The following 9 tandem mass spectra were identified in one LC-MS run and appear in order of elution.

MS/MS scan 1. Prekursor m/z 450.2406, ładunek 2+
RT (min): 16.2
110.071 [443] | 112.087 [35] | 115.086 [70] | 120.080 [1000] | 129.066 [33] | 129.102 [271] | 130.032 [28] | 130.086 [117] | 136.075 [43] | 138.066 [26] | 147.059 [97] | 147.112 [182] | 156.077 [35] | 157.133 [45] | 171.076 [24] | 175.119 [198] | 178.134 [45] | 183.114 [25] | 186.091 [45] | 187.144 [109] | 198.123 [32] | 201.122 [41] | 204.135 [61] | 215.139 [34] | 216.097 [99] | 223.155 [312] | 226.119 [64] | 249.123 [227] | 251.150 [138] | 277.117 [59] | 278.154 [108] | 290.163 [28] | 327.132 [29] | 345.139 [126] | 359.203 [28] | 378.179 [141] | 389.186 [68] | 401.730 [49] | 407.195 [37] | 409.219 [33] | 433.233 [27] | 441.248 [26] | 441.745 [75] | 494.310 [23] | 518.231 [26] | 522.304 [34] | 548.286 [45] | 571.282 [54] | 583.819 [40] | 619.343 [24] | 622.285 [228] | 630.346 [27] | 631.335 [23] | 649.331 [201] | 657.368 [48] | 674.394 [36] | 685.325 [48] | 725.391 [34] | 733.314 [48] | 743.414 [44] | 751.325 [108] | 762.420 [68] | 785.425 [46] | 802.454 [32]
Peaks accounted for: y1 at 147.112; y2 at 204.135; y3 at 378.179; y5 at 548.286; y6 at 649.331; y7 at 762.420; b2 at 251.150; b4 at 409.219; b5 at 522.304; y1-H2O at 129.102; y1-NH3 at 130.086; a2 at 223.155; a5 at 494.310; H immonium at 110.071
Call: HITGLC[+71.0371]GK, 0.90

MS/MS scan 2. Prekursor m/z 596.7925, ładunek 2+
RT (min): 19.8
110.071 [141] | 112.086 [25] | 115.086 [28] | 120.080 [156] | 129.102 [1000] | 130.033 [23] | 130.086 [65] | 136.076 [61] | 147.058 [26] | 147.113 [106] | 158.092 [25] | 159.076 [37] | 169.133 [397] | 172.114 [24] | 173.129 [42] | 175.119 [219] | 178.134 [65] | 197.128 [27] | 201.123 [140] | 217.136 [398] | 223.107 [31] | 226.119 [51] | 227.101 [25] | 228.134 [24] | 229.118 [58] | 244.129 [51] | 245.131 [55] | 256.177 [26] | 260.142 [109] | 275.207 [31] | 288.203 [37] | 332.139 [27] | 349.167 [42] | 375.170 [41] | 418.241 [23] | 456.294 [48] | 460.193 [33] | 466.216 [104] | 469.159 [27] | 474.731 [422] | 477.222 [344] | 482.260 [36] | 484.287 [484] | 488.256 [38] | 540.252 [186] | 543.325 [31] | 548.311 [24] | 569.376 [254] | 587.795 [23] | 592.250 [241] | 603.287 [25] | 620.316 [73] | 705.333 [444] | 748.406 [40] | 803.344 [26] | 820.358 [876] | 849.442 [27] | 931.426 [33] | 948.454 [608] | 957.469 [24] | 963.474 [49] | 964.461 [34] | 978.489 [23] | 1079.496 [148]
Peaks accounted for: y1 at 175.119; y2 at 349.167; y3 at 477.222; y4 at 592.250; y5 at 705.333; y6 at 820.358; y7 at 948.454; y7++ at 474.731; y8 at 1079.496; y8++ at 540.252; b2 at 245.131; b4 at 488.256; y1-NH3 at 158.092; y2-NH3 at 332.139; y3-NH3 at 460.193; y7-NH3 at 931.426; y7-NH3++ at 466.216; a2 at 217.136; int. DL-CO at 201.123; int. DL at 229.118; int. KD at 244.129; int. MK at 260.142; int. MKD at 375.170; R-NH3 immonium at 112.086
Call: IMKDLDQC[+71.0371]R, 0.90

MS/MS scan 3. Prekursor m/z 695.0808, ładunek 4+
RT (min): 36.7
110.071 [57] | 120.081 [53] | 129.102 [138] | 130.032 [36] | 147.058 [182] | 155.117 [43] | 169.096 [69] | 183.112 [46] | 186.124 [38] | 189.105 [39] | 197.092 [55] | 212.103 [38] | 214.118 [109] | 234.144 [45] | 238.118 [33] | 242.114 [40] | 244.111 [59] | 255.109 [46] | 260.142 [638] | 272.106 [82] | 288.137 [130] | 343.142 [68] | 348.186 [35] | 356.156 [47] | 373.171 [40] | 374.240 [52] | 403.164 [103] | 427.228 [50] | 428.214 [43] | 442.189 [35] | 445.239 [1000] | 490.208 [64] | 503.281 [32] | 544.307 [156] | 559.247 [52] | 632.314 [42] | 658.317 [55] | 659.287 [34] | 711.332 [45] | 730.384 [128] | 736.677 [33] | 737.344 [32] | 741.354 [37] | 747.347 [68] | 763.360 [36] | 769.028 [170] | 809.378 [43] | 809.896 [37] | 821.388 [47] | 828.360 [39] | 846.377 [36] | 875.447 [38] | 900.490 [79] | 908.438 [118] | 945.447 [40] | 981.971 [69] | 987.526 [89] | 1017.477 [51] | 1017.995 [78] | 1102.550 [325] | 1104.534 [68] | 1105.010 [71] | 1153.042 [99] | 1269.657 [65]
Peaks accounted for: y4 at 374.240; y5 at 503.281; y6 at 632.314; y7 at 747.347; y8 at 875.447; y14++ at 809.378; y16++ at 908.438; y17++ at 981.971; y18++ at 1017.477; y19+++ at 736.677; y20++ at 1153.042; y20+++ at 769.028; b2 at 214.118; b2-NH3 at 197.092; a2 at 186.124; int. PC[+71.0371]A at 343.142; int. KDE at 373.171; int. PC[+71.0371]AF at 490.208; H immonium at 110.071; F immonium at 120.081
Call: VNGTTPC[+71.0371]AFPTHYEEALKDEEKAGV, 0.90

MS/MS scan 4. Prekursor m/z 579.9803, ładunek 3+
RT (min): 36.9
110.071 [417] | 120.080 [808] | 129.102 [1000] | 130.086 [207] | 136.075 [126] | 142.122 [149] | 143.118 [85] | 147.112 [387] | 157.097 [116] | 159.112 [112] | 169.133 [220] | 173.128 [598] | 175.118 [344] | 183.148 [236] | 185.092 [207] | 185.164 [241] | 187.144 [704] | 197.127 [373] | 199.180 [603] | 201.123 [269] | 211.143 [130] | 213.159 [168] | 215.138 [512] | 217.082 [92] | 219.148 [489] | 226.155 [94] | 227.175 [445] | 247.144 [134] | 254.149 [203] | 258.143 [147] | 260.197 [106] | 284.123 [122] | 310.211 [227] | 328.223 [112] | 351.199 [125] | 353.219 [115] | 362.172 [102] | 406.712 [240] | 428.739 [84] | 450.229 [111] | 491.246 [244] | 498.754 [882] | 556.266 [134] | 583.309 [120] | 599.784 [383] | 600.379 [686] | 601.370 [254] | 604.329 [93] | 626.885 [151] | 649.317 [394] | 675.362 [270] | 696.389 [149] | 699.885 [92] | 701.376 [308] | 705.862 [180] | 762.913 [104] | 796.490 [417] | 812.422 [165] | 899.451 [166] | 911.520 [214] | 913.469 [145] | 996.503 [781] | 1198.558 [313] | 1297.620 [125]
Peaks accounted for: y1 at 175.118; y5 at 675.362; y6 at 812.422; y6++ at 406.712; y7 at 899.451; y7++ at 450.229; y8 at 996.503; y8++ at 498.754; y9++ at 556.266; y10 at 1198.558; y10++ at 599.784; y11 at 1297.620; y11++ at 649.317; y12++ at 705.862; b2 at 215.138; b3 at 328.223; b2-H2O at 197.127; b3-H2O at 310.211; a2 at 187.144; H immonium at 110.071
Call: LTIIVSDPSHC[+71.0371]NVLR, 0.90

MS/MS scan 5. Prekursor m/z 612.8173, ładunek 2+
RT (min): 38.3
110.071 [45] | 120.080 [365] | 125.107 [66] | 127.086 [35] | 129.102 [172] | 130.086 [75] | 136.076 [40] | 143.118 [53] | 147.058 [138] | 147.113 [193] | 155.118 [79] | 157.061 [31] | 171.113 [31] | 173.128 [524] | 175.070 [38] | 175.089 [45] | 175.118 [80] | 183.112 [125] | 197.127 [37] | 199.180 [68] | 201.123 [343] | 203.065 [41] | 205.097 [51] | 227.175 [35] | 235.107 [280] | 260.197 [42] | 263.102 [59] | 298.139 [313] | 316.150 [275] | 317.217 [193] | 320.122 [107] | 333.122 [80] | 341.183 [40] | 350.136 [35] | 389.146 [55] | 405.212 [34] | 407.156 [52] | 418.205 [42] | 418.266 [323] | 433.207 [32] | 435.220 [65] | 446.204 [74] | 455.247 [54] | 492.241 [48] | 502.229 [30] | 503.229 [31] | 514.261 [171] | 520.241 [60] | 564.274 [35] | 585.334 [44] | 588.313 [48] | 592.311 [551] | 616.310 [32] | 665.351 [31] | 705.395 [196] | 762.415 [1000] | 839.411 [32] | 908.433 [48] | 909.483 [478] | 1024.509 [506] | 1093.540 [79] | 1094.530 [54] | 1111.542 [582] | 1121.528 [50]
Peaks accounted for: y1 at 147.113; y2 at 260.197; y3 at 317.217; y4 at 418.266; y5 at 592.311; y6 at 705.395; y7 at 762.415; y8 at 909.483; y8++ at 455.247; y9 at 1024.509; y10 at 1111.542; b2 at 201.123; b3 at 316.150; b5 at 520.241; y1-H2O at 129.102; y1-NH3 at 130.086; y10-H2O at 1093.540; b2-H2O at 183.112; b3-H2O at 298.139; b5-H2O at 502.229; a2 at 173.128; a5 at 492.241; int. GL-CO at 143.118; int. GL at 171.113; int. SD-CO at 175.070; int. SD at 203.065; int. FG at 205.097; int. DF-CO at 235.107; int. DF at 263.102; int. DFG at 320.122; int. C[+71.0371]TG at 333.122; int. SDF at 350.136; int. SDFG at 407.156; int. DFGL at 433.207; int. GLC[+71.0371]T at 446.204; F immonium at 120.080
Call: LSDFGLC[+71.0371]TGLK, 0.90

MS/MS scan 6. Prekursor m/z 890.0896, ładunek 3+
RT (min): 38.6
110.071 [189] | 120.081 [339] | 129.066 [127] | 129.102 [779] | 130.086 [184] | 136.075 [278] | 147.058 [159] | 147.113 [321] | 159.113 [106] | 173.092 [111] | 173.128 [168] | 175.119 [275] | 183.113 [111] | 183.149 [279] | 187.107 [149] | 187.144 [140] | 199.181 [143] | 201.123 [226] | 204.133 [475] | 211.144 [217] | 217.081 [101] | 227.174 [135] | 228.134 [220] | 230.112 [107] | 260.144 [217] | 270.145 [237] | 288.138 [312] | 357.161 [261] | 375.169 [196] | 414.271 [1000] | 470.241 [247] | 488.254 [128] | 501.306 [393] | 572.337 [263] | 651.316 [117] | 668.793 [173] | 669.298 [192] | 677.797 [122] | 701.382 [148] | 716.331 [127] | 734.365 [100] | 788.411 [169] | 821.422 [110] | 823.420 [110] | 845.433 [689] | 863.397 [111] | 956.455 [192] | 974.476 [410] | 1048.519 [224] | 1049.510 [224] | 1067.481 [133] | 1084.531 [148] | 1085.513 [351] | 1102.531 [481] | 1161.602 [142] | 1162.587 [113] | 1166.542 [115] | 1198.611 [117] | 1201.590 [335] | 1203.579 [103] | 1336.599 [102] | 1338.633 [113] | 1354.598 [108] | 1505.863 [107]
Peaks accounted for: y1 at 147.113; y2 at 204.133; y3++ at 159.113; y4 at 414.271; y5 at 501.306; y6 at 572.337; y7 at 701.382; y8 at 788.411; y9 at 845.433; y10 at 974.476; y11 at 1102.531; y12 at 1201.590; b2 at 288.138; b3 at 375.169; b4 at 488.254; b5 at 651.316; b12 at 1354.598; y1-H2O at 129.102; y1-NH3 at 130.086; y2-NH3 at 187.107; y10-H2O at 956.455; y11-H2O at 1084.531; y11-NH3 at 1085.513; b3-H2O at 357.161; b4-H2O at 470.241; b6-H2O at 734.365; b7-NH3 at 863.397; b12-H2O at 1336.599; a2 at 260.144; int. SI-CO at 173.128; int. SI-H2O at 183.113; int. PI-CO at 183.149; int. SI at 201.123; int. PI at 211.144; int. SE at 217.081; int. VQ at 228.134; int. TQ at 230.112; Y immonium at 136.075
Call: IC[+71.0371]SIYTQSGENSLVQEGSEASPIGK, 0.90

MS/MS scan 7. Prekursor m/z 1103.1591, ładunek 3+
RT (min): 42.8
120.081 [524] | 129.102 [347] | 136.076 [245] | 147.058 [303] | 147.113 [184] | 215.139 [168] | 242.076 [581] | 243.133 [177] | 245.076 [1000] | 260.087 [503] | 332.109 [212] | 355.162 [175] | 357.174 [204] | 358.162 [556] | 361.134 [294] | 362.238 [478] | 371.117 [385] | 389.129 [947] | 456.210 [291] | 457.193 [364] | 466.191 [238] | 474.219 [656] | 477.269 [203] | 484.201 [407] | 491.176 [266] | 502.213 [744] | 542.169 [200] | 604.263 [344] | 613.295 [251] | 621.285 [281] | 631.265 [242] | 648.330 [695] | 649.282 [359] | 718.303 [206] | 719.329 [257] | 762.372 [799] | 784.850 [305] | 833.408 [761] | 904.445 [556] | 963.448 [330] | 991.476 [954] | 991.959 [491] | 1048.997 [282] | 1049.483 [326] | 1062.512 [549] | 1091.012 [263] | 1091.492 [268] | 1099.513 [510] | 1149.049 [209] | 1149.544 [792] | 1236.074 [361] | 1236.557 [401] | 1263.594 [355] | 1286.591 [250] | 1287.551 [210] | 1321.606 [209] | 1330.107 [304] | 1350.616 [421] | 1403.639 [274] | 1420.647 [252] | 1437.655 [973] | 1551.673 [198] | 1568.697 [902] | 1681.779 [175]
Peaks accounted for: y1 at 147.113; y3 at 362.238; y4 at 477.269; y6 at 648.330; y7 at 762.372; y8 at 833.408; y9 at 904.445; y10 at 991.476; y11 at 1062.512; y12 at 1149.544; y13 at 1263.594; y14 at 1350.616; y15 at 1437.655; y15++ at 719.329; y16 at 1568.697; y16++ at 784.850; y17 at 1681.779; y19++ at 963.448; y20++ at 991.959; y21++ at 1048.997; y22++ at 1099.513; y23++ at 1149.049; y24++ at 1236.074; y25++ at 1286.591; y26++ at 1330.107; y27++ at 1403.639; b3 at 260.087; b4 at 389.129; b5 at 502.213; b6 at 649.282; y1-H2O at 129.102; y16-NH3 at 1551.673; y26-NH3++ at 1321.606; b3-H2O at 242.076; b4-H2O at 371.117; b5-H2O at 484.201; b6-H2O at 631.265; b7-H2O at 718.303; a4 at 361.134; a5 at 474.219; a6 at 621.285; int. EL-CO at 215.139; int. EL at 243.133; int. DE at 245.076; int. SDE at 332.109; int. DEL at 358.162; F immonium at 120.081
Call: GSDELFSTC[+71.0371]VTNGPFIMSSNSASAANGNDSKK, 0.90

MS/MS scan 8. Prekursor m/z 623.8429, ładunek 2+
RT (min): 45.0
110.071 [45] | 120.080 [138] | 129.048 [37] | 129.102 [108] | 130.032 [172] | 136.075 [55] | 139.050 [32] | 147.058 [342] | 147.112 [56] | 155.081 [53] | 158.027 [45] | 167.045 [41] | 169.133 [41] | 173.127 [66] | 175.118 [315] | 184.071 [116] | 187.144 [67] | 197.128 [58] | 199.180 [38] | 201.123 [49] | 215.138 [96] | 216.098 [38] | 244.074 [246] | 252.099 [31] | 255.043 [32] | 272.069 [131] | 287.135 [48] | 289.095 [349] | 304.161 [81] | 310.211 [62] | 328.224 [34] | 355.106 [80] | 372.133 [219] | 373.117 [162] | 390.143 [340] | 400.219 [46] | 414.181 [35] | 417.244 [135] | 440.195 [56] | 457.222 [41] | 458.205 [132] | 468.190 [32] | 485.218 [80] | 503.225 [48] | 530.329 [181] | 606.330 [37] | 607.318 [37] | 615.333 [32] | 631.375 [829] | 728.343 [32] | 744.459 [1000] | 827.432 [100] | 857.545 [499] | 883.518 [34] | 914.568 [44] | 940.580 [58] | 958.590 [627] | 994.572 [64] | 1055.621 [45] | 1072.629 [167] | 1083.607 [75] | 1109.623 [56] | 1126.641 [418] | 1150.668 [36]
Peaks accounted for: y1 at 175.118; y2 at 304.161; y3 at 417.244; y4 at 530.329; y5 at 631.375; y6 at 744.459; y7 at 857.545; y8 at 958.590; y9 at 1072.629; b2 at 289.095; b3 at 390.143; b4 at 503.225; y2-NH3 at 287.135; y3-NH3 at 400.219; y8-H2O at 940.580; b2-NH3 at 272.069; b3-H2O at 372.133; b3-NH3 at 373.117; b4-H2O at 485.218; a1 at 147.058; parent-NH3++ at 615.333; int. TL-CO at 187.144; int. TL-H2O at 197.128; int. TL at 215.138; int. NT at 216.098; int. TLI-H2O at 310.211; int. TLI at 328.224
Call: C[+71.0371]NTLITLIER, 0.90

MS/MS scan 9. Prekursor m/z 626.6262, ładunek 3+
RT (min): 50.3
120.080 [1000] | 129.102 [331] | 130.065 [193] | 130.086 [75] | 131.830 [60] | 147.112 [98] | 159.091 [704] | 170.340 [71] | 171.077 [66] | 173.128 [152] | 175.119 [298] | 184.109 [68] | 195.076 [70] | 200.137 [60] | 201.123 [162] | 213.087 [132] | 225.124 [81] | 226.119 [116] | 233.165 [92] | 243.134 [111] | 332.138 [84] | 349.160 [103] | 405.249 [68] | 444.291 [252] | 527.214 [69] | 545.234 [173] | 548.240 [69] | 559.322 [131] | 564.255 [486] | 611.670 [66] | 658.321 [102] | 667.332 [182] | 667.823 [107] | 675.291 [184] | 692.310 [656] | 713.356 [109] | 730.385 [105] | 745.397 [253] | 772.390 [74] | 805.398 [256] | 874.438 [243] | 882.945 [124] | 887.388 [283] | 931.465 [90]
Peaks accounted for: y1 at 175.119; y2 at 349.160; y4 at 564.255; y5 at 692.310; y6 at 805.398; b2 at 213.087; b5 at 545.234; b6 at 658.321; b8 at 887.388; y2-NH3 at 332.138; y5-NH3 at 675.291; b2-H2O at 195.076; int. PQ at 226.119; F immonium at 120.080; W immonium at 159.091
Call: DPQGFINDWLQSQC[+71.0371]R, 0.90
Probably mixed in: NPPPPINFQEWDGLVR (3+, m/z 626.99): y4 at 444.291; y5 at 559.322; b7 at 730.385; y6 at 745.397; y7 at 874.438

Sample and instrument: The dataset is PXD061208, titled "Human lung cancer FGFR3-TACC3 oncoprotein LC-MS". The sample material stems from Homo sapiens. Experimental condition: strain: A549; material: cell lysate immunoprecipitate; genotype: FGFR3 overexpression; extract: anti-FLAG immunoprecipitation. The enzyme used for digestion was trypsin. Spectra from Orbitrap Exploris 480, fragmentation method HCD.